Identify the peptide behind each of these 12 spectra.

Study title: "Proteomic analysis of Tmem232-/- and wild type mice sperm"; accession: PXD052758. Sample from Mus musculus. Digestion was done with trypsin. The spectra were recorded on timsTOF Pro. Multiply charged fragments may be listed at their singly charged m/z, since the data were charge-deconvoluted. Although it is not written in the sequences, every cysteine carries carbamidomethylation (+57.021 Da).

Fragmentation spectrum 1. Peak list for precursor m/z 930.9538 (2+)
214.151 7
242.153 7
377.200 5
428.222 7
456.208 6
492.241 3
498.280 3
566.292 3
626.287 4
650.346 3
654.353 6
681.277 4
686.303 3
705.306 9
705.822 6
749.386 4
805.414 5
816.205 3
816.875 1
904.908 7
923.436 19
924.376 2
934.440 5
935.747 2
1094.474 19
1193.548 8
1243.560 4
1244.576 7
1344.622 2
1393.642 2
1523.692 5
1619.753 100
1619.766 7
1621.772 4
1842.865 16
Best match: QIPLSEVCEGQKDTEK (prob. 90%)
Peaks accounted for:
- 214.151: a2+
- 242.153: b2+
- 377.200: y3+
- 650.346: b6-H2O+
- 705.306: y12++
- 805.414: y7+
- 934.440: y8+
- 1094.474: y9+
- 1193.548: y10+
- 1619.753: y14+

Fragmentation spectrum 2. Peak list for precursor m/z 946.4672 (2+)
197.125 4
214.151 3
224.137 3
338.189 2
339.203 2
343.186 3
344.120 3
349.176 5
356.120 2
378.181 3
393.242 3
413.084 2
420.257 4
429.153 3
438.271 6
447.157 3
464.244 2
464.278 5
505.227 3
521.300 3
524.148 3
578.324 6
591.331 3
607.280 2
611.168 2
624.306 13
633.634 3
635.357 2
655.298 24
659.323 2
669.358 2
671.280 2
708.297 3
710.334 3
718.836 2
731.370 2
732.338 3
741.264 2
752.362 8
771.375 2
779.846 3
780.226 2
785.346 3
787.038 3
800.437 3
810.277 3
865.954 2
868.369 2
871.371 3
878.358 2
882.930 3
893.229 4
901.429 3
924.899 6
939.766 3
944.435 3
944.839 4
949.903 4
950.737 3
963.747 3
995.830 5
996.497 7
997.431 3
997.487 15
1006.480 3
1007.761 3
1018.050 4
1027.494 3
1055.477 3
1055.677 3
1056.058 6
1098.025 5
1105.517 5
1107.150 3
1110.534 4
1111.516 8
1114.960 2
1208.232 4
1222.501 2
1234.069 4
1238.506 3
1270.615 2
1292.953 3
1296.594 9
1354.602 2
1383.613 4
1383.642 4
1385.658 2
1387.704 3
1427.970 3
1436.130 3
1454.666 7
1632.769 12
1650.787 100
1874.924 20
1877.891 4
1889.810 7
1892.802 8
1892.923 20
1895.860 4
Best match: QLPVASGQDPFQFQSSR (prob. 98%)
Peaks accounted for:
- 224.137: b2-H2O+
- 339.203: b3+
- 420.257: b4-H2O+
- 438.271: b4+
- 578.324: b6-H2O+
- 607.280: y5-NH3+
- 624.306: y5+
- 635.357: b7-H2O+
- 718.836: y13-H2O++
- 752.362: y6+
- 996.497: y8+
- 1111.516: y9+
- 1296.594: y11+
- 1383.642: y12+
- 1454.666: y13+
- 1632.769: y15-H2O+
- 1650.787: y15+

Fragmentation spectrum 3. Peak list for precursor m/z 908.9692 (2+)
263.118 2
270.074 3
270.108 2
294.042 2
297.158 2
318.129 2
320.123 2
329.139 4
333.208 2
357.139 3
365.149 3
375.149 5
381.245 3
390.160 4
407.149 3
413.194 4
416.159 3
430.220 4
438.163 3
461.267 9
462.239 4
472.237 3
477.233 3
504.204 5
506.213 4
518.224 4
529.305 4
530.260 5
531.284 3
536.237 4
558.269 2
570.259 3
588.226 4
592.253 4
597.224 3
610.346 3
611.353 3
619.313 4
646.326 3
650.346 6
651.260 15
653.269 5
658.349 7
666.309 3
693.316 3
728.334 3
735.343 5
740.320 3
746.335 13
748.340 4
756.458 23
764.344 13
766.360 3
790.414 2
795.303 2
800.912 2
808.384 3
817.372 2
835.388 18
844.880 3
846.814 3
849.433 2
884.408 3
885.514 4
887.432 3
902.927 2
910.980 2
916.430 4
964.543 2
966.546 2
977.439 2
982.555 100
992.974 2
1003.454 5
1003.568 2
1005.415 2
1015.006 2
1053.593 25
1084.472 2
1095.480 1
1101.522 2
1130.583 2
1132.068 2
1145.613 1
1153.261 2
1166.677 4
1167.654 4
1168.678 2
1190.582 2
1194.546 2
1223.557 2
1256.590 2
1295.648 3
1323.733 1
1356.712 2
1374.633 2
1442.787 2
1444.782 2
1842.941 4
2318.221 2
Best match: DTASFELAPEPVVQSVK (prob. 99%)
Peaks accounted for:
- 270.108: b3-H2O+
- 333.208: y3+
- 357.139: b4-H2O+
- 375.149: b4+
- 461.267: y4+
- 477.233: internal SFEL
- 504.204: b5-H2O+
- 650.346: internal PEPVVQ
- 651.260: b6+
- 746.335: b7-H2O+
- 756.458: y7+
- 764.344: b7+
- 817.372: b8-H2O+
- 835.388: b8+
- 885.514: y8+
- 964.543: y9-H2O+
- 982.555: y9+
- 1053.593: y10+
- 1166.677: y11+
- 1442.787: y13+

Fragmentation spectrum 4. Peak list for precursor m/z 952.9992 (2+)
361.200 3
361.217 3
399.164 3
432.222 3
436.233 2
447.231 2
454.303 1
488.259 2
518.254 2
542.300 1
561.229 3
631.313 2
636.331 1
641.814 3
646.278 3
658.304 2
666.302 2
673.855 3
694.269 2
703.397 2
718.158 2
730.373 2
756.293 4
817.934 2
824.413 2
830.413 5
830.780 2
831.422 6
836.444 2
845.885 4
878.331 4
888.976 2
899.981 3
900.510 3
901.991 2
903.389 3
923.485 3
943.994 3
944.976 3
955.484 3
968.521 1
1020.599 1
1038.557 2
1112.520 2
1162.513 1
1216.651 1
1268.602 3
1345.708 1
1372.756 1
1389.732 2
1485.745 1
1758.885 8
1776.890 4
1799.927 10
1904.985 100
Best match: KGSFNPVTHIYTAQDVK (prob. 90%)
Peaks accounted for:
- 542.300: y5-H2O+
- 631.313: b6+
- 824.413: y7+
- 830.413: b15++
- 831.422: b8+
- 943.994: p-H2O++
- 1345.708: b12+
- 1485.745: y13+
- 1758.885: b16+
- 1776.890: y16+
- 1904.985: p+

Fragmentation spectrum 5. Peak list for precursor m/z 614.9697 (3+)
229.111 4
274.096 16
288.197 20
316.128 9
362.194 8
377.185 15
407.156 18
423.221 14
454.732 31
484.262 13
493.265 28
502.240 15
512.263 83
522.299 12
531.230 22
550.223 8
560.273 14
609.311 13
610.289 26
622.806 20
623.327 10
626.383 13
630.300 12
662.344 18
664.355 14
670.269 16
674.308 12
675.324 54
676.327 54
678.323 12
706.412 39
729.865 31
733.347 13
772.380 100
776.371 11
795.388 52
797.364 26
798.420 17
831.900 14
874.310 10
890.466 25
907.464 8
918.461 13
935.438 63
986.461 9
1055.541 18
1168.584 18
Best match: GAFHVYPYLDGTVFEK (prob. 90%)
Peaks accounted for:
- 423.221: y3+
- 454.732: y8++
- 512.263: b5+
- 522.299: y4+
- 662.344: y6-H2O+
- 675.324: b6+
- 772.380: b7+
- 795.388: y7+
- 890.466: y8-H2O+
- 935.438: b8+
- 1168.584: y10+

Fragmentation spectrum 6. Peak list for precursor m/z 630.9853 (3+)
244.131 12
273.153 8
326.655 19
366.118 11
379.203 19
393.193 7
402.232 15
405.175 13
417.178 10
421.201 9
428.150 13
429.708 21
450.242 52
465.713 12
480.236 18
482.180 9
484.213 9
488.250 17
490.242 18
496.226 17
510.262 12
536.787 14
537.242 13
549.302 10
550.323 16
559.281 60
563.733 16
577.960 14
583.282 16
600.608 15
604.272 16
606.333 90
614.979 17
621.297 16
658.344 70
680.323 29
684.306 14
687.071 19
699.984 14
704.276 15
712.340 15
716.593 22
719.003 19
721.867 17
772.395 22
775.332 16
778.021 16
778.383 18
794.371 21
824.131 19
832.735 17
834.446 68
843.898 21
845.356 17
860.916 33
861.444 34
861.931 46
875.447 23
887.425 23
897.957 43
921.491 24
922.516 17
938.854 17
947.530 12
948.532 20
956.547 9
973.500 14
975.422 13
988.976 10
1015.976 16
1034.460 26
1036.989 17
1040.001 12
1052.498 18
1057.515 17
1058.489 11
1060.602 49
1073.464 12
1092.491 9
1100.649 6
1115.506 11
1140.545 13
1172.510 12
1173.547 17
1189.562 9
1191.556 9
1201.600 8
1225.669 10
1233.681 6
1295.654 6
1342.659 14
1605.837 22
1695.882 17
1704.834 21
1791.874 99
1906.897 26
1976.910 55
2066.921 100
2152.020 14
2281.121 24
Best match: VADYMNHLIDIGVAGFR (prob. 99%)
Peaks accounted for:
- 379.203: y3+
- 450.242: y4+
- 606.333: y6+
- 834.446: y8+
- 860.916: y15++
- 887.425: y16-H2O++
- 947.530: y9+
- 1057.515: b9+
- 1060.602: y10+
- 1342.659: b12+
- 1605.837: y14+
- 1791.874: y16+

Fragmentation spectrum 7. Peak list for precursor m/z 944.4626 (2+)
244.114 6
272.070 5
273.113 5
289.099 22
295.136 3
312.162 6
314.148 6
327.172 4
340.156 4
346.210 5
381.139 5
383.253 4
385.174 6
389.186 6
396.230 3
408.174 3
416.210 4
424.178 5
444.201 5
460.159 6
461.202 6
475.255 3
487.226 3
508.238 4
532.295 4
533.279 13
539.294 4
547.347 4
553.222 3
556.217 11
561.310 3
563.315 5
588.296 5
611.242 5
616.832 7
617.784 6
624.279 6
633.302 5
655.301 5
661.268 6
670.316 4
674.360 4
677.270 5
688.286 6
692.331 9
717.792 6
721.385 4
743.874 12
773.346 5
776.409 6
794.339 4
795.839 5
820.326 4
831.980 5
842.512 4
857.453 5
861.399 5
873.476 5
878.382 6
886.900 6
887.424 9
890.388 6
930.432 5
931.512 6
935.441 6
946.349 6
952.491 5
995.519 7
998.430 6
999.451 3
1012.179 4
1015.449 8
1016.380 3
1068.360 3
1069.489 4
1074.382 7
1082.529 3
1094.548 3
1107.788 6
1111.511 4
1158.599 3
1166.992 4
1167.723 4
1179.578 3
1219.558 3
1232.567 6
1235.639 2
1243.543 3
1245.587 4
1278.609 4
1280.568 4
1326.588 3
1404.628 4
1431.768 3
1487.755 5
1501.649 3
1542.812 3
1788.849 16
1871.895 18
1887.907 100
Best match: VPAGNTDCSLPMIWAQK (prob. 90%)
Peaks accounted for:
- 346.210: y3+
- 532.295: y4+
- 655.301: b7+
- 776.409: y6+
- 873.476: y7+
- 935.441: p-H2O++
- 998.430: b10-NH3+
- 1015.449: b10+
- 1243.543: b12+
- 1788.849: y16+
- 1887.907: p+

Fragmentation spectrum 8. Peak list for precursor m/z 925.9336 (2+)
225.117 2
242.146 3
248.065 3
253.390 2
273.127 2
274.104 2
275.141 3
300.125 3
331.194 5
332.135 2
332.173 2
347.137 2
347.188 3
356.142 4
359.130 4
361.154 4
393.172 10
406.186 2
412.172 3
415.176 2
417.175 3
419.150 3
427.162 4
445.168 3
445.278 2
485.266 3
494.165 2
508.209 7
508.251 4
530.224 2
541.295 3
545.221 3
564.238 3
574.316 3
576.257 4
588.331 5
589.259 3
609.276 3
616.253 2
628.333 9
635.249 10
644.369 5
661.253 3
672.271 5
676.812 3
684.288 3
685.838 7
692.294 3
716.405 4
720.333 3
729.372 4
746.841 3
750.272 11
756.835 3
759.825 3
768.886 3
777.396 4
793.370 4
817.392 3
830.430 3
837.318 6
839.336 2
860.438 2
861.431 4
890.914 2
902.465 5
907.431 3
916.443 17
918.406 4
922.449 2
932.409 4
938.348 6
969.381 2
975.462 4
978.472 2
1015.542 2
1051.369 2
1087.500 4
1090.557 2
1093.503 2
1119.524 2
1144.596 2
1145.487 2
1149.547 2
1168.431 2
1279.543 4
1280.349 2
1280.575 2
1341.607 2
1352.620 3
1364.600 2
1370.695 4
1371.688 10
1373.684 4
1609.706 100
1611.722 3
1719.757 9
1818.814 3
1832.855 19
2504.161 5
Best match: LQPCTFEDSEAELPSK (prob. 90%)
Peaks accounted for:
- 242.146: b2+
- 331.194: y3+
- 635.249: internal PCTFE
- 644.369: y6+
- 676.812: y12++
- 750.272: internal PCTFED
- 756.835: y13++
- 860.438: y8+
- 975.462: y9+
- 1087.500: y10-NH3+
- 1352.620: y12+
- 1609.706: y14+
- 1719.757: y15-H2O+

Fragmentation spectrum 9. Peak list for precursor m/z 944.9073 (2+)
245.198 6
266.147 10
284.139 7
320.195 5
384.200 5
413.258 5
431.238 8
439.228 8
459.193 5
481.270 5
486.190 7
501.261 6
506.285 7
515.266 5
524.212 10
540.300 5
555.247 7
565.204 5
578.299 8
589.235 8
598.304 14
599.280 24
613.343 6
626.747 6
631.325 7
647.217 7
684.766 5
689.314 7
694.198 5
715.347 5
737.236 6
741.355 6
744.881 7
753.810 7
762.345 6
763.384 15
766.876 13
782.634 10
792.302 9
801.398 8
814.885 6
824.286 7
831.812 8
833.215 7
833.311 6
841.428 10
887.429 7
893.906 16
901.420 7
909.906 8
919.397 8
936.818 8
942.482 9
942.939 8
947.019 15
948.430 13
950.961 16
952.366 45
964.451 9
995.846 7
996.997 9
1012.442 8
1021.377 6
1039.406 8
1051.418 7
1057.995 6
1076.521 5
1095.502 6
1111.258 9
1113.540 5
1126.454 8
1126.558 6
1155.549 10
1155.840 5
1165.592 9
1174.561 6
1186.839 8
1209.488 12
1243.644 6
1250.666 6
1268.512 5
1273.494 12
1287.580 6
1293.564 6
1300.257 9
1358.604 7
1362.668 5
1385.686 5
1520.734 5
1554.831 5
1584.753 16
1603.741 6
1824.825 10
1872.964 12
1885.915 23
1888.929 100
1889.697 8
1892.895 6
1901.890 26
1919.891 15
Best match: LLQTCFSSPTDDSM[Oxidation]DR (prob. 90%)
Peaks accounted for:
- 524.212: y4+
- 598.304: b5-H2O+
- 599.280: b5-NH3+
- 737.236: y6-NH3+
- 763.384: b6+
- 831.812: y14++
- 952.366: y8+
- 1021.377: y9-H2O+
- 1039.406: y9+
- 1273.494: y11+

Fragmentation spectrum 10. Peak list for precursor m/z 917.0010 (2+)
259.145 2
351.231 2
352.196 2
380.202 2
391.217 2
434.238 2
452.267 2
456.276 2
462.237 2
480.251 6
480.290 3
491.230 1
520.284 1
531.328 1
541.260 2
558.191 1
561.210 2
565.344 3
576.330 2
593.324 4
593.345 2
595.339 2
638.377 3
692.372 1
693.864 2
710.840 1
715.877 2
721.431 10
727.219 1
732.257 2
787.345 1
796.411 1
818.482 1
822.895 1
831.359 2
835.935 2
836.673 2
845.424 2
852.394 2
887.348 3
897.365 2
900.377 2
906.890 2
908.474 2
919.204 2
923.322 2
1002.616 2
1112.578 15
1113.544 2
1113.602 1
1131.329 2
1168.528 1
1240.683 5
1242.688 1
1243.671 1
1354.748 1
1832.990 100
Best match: AGIHTIKPIAGNQEVER (prob. 90%)
Peaks accounted for:
- 452.267: a5+
- 462.237: b5-H2O+
- 480.251: b5+
- 593.345: b6+
- 721.431: b7+
- 818.482: b8+
- 908.474: p-NH3++
- 1002.616: b10+
- 1112.578: y10+
- 1240.683: y11+

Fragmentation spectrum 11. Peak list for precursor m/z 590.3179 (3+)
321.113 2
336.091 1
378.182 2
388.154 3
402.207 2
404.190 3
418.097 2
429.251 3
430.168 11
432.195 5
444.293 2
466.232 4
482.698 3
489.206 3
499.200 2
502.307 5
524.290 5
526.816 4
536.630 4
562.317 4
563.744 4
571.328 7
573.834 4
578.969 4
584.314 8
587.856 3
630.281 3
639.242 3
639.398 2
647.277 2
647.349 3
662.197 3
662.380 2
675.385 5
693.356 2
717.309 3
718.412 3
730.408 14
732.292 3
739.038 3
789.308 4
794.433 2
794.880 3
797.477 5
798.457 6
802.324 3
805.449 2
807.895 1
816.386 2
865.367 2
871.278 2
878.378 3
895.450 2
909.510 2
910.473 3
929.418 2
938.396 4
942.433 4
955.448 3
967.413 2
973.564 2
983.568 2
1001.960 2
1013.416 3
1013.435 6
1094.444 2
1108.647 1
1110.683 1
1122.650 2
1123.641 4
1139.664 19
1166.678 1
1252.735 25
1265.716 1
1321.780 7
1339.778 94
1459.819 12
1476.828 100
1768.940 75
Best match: YEHSISVRPQQLVGR (prob. 99%)
Peaks accounted for:
- 430.168: b3+
- 444.293: y4+
- 499.200: b4-H2O+
- 526.816: y9++
- 584.314: p-H2O+++
- 630.281: b5+
- 717.309: b6+
- 730.408: y13-NH3++
- 794.433: y14-H2O++
- 797.477: y7+
- 816.386: b7+
- 955.448: b8-NH3+
- 1122.650: y10-NH3+
- 1139.664: y10+
- 1252.735: y11+
- 1321.780: y12-H2O+
- 1339.778: y12+
- 1459.819: y13-NH3+
- 1476.828: y13+
- 1768.940: p+

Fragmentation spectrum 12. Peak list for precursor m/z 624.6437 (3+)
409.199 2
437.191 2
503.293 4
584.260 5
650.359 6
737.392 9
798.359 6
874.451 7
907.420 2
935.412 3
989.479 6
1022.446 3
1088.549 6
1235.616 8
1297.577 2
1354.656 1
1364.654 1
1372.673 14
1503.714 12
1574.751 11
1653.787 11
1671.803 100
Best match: TVPAMHFVDHSFQVTR (prob. 99%)
Peaks accounted for:
- 503.293: y4+
- 584.260: internal PAMHF
- 650.359: y5+
- 737.392: y6+
- 874.451: y7+
- 989.479: y8+
- 1088.549: y9+
- 1235.616: y10+
- 1354.656: y11-H2O+
- 1372.673: y11+
- 1503.714: y12+
- 1574.751: y13+
- 1653.787: y14-H2O+
- 1671.803: y14+